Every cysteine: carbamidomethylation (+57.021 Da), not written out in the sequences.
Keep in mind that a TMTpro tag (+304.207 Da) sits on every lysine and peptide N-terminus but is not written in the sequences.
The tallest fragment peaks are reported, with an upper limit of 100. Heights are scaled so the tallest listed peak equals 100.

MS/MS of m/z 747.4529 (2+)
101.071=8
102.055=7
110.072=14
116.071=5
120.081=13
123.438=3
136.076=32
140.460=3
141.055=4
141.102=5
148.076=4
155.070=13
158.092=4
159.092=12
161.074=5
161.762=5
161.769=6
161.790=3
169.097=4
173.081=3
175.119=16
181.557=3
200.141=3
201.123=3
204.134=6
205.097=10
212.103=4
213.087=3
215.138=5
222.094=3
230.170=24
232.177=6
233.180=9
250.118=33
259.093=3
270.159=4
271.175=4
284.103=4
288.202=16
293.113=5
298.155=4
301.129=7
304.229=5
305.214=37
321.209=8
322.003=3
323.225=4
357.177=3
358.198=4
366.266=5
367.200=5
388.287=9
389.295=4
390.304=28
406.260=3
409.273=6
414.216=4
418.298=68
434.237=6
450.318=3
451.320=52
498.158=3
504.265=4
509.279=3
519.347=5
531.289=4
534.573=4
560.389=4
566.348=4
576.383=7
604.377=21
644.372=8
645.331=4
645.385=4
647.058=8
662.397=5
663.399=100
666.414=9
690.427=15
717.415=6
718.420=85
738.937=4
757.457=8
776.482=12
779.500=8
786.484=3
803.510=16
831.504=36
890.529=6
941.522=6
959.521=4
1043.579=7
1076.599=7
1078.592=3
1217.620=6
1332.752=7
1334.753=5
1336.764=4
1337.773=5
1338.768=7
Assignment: LWNIPDK - high
Modified residues: only the fixed ones
Elemental formula: C58[13C]14H114N12[15N]4O17
Theoretical neutral mass: 1492.8899 Da
Share of listed intensity explained: 51%
From protein: WD repeat-containing protein 44 (WDR44, Q5JSH3)
Position in protein: 674-680
Residues the ladder does not order: none
Annotated peaks:
mz,ion
451.320,y1
566.348,y2
663.399,y3
776.482,y4
890.529,y5
1076.599,y6
418.298,b1
604.377,b2
718.420,b3
831.504,b4
1043.579,b6
645.385,y3-H2O
390.304,a1
576.383,a2
690.427,a3
803.510,a4
738.937,p-NH3 2+
213.087,int PD
301.129,int WN
414.216,int WNI
159.092,imm(W)
305.214,cleaved tag

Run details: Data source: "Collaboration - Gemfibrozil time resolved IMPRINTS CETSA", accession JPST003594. Sample from Homo sapiens. Protein digestion was performed with trypsin. The instrument in this experiment was Q Exactive; ions were fragmented by HCD.